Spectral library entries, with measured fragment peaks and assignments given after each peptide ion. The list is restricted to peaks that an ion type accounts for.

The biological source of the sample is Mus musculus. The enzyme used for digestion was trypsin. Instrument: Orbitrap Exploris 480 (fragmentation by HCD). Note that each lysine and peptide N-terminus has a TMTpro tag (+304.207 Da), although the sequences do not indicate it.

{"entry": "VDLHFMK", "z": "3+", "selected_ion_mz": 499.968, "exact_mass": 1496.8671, "peak_mz": [120.08,223.16,251.15,257.14,285.14,305.22,366.18,376.29,385.23,398.22,404.29,433.75,451.32,458.77,513.25,519.31,582.37,604.40,632.40,729.43,741.46,769.46,866.50,916.53], "abundance": [15,4,11,6,7,7,3,3,14,4,7,4,27,2,1,100,36,11,77,32,5,7,4,1], "label": ["imm F","int(LH-CO)","int(LH)","int(HF-CO)","int(HF)","cleaved tag","int(DLH)","a1","b4++","int(LHF)","b1","y4++","y1","b5++","int(DLHF)","b2","y2","a3","b3","y3","a4","b4","y4","b5"]}
Confidence: confident, 99%

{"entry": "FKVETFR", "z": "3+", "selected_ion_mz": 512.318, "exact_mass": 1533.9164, "peak_mz": [120.08,158.09,175.12,305.16,305.22,322.19,423.24,442.80,452.29,492.34,552.28,556.86,607.38,651.35], "abundance": [50,21,100,10,9,21,45,36,20,22,9,38,17,18], "label": ["imm F","y1-NH3","y1","y2-NH3","cleaved tag","y2","y3","b2++","b1","b3++","y4","b4++","b5++","y5"]}
Confidence: confident, 99%

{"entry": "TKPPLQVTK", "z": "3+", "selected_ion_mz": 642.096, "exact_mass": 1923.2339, "peak_mz": [305.22,406.27,419.79,436.26,451.32,468.32,535.33,543.85,552.37,573.39,637.42,651.44,678.44,686.95,760.00,762.48,779.50,838.57,892.59,989.64,1086.69,1273.83], "abundance": [47,28,42,14,48,10,16,42,67,28,47,56,10,15,8,14,30,40,12,37,100,9], "label": ["cleaved tag","b1","b2++","int(PPLQ)","y1","b3++","int(PPLQV)","y7++","y2","b5++","b6++","y3","b7-NH3++","b7++","y8++","y4-NH3","y4","b2","y5","y6","y7","b6"]}
Confidence: probable, 90%

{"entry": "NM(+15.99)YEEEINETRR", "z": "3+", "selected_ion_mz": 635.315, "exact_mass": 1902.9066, "peak_mz": [136.08,158.09,175.12,216.64,305.22,391.27,394.73,419.26,432.27,459.25,459.75,502.30,523.77,566.30,613.98,658.33,661.31,669.82,675.36,771.42,788.44,794.41,840.40,900.46,923.45,1029.50,1052.50,1158.55], "abundance": [50,13,91,10,15,12,19,20,9,8,9,9,19,18,100,26,10,13,10,14,12,11,66,12,8,11,11,8], "label": ["imm Y","y1-NH3","y1","y3++","cleaved tag","a1","y6++","b1","y3","y7++","y7++ isotope","b2-CH4SO","y8++","b2","prec-CH4SO+++","y5-NH3","y10-NH3++","y10++","y5","y6-NH3","y6","b4-CH4SO","b4-H2O","y7-NH3","b5-CH4SO","y8-NH3","b6-CH4SO","y9-NH3"]}
Confidence: confident, 99%